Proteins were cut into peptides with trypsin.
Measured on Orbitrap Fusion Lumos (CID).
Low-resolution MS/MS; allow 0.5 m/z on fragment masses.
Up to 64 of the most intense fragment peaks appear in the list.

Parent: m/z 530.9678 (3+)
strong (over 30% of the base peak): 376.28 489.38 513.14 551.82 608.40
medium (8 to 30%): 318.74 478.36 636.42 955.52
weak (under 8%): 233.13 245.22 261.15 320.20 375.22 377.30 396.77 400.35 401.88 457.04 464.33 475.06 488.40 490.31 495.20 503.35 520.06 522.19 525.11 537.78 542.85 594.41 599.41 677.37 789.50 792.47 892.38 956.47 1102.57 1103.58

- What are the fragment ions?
  376.28 y(1), 489.38 y(2), 245.22 y(2)++, 636.42 y(3), 318.74 y(3)++, 320.20 b(2), 677.37 b(5), 792.47 b(6), 955.52 b(7), 478.36 b(7)++, 1102.57 b(8), 551.82 b(8)++, 608.40 b(9)++, 542.85 b(8)-H2O++, 599.41 b(9)-H2O++, 525.11 precursor-H2O+++, 377.30 y(1) isotope, 490.31 y(2) isotope, 956.47 b(7) isotope, 1103.58 b(8) isotope

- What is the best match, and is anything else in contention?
  YRPLFDYFLK(tmt) 99%

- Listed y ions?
  y1, y2 and y3.

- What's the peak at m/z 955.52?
  The peak at m/z 955.52 is the ion b(7), which here means the first 7 residues (YRPLFDY), charge 1+.